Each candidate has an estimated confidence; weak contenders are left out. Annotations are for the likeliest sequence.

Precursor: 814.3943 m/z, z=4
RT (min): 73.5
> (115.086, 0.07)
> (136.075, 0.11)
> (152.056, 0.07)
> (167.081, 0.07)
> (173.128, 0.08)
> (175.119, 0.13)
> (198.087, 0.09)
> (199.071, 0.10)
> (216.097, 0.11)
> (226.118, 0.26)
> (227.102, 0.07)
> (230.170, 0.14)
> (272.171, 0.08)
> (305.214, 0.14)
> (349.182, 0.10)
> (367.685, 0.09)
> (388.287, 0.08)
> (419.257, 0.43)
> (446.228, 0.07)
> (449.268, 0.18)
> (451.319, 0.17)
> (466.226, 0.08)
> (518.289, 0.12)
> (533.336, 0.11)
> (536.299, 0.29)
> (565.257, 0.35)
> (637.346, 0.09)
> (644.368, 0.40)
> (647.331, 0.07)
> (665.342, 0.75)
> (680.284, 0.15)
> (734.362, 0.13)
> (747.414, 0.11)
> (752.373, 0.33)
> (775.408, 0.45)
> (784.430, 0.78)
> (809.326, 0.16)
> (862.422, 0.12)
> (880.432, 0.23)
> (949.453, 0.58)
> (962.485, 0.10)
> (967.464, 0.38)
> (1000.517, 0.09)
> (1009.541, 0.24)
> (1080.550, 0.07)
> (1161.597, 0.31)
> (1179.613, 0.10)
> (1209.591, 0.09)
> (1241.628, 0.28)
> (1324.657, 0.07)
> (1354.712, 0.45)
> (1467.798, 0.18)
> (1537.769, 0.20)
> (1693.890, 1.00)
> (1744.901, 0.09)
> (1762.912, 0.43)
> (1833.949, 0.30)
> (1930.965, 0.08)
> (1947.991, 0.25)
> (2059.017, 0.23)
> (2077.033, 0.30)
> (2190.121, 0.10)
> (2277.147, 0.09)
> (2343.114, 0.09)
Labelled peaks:
y1 +R	175.119
y3 +SS	349.182
y5 +SE	565.257
y6 +D	680.284
y7 +E	809.326
y8 +K[TMTpro]	1241.628
y9 +L	1354.712
y10 +I	1467.798
y12 +PE	1693.890
b2 +[TMTpro]-GS	449.268
b3 +S	536.299
b4 +E	665.342
b5 +S	752.373
b6 +Q	880.432
b7 +S	967.464
b8 +L	1080.550
b9 +E	1209.591
y13-H3PO4	1762.912
y14-H3PO4	1833.949
y15-H3PO4	1947.991
y16-H3PO4	2077.033
y17-H3PO4	2190.121
y18-H3PO4	2277.147
b3-H2O	518.289
b4-H2O	647.331
b5-H2O	734.362
b6-H2O	862.422
b7-H2O	949.453
a4	637.346
SQ-H2O internal	198.087
SQ internal	216.097
PE internal	227.102
tag ion	305.214
Leading candidate: [TMTpro]-GSSESQSLENAS[Phospho]PEILK[TMTpro]EDSESSR, probability 0.99
Modified residues: a TMTpro tag on the N-terminus, phosphorylation on S12 and a TMTpro tag on K17 | Precursor error: -0.1 ppm | Explained intensity: 60% | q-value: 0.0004 | Source protein: Remodeling and spacing factor 1 (Rsf1, E9PWW9) | Protein positions: 657-680 | Measured neutral mass: 3253.548 Da | Order not shown by the fragments: G1-S2, N10-S12, P13-E14, S20-E21

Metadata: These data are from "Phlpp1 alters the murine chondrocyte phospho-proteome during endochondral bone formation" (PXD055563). The sample is from Mus musculus. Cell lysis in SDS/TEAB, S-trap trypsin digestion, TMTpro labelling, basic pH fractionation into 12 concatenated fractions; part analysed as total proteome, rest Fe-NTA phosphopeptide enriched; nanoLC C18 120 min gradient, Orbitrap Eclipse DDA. The digesting enzyme was trypsin.